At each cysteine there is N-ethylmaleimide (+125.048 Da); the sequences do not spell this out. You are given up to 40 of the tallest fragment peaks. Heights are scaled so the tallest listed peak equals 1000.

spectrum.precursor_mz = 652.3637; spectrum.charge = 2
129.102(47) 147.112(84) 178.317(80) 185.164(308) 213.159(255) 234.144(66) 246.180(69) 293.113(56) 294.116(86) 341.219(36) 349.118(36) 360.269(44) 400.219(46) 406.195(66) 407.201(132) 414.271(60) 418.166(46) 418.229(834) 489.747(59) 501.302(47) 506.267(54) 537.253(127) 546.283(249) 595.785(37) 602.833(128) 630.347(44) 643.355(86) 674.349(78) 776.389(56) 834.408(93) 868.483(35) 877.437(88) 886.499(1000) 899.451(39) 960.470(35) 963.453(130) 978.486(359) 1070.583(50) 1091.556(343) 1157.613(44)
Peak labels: 147.112 [y1], 234.144 [y2], 418.229 [y4], 776.389 [y7], 877.437 [y8], 978.486 [y9], 489.747 [y9++], 1091.556 [y10], 546.283 [y10++], 602.833 [y11++], 213.159 [b2], 886.499 [b8], 1070.583 [b10], 1157.613 [b11], 129.102 [y1-H2O], 400.219 [y4-H2O], 960.470 [y9-H2O], 868.483 [b8-H2O], 185.164 [a2], 643.355 [prec-H2O++]
Suggested sequence: VLITTSRDPSSK
Confidence in the match: 98%
Modifications: none | Monoisotopic mass: 1302.7143 Da | Precursor mass error: -1.1 ppm | Share of listed intensity explained: 75% | Order not shown by the fragments: S6-D8, P9-S10

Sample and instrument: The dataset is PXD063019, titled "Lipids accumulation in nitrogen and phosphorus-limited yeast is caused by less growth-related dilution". Organisms in this study: Yarrowia lipolytica and Rhodotorula toruloides. Sample details: strain: IFO0880; material: cells; method: label-free data-dependent acquisition, Orbitrap Fusion Lumos. Enzyme used for proteolysis: trypsin. Fragmentation was carried out by HCD.